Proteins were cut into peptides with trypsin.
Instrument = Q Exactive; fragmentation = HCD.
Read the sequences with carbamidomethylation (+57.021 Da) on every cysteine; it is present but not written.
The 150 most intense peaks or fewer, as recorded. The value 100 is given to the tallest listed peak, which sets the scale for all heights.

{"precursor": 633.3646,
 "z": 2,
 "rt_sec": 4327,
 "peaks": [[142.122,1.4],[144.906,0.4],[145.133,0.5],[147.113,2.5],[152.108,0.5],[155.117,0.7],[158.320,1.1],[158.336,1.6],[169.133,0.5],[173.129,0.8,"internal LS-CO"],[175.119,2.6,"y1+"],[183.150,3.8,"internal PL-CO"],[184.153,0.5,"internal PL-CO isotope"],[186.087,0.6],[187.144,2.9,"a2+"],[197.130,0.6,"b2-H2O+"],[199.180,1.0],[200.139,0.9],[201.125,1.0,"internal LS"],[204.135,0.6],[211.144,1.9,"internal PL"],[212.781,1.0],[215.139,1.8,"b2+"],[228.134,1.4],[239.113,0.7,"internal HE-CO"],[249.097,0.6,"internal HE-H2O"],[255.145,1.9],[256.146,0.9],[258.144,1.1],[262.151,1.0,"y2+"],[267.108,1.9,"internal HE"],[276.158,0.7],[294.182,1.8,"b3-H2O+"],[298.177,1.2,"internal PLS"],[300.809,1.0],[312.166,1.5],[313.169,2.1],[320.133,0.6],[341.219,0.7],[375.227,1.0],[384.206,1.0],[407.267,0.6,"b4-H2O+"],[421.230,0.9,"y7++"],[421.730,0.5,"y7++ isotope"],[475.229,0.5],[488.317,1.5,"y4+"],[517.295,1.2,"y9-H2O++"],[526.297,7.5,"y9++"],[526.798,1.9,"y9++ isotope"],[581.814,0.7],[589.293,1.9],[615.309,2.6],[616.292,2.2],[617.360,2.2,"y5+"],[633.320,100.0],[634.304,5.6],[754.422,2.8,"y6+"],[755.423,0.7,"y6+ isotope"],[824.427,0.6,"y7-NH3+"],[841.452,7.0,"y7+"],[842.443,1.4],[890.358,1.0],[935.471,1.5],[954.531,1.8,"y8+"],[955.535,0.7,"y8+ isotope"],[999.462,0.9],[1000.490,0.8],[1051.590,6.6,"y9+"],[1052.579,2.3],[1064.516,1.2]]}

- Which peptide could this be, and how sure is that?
  1. LTPLSHEIISR - almost certain

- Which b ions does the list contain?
  b2.

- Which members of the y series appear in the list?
  y1, y2, y4, y5, y6, y7, y8 and y9.

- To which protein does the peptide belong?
  Eukaryotic translation initiation factor 2 subunit 3, Y-linked (Eif2s3y, C9WPN6), residues 28 to 38.

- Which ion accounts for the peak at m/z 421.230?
  m/z 421.230, ion y7++, the last 7 residues (SHEIISR), charge 2+.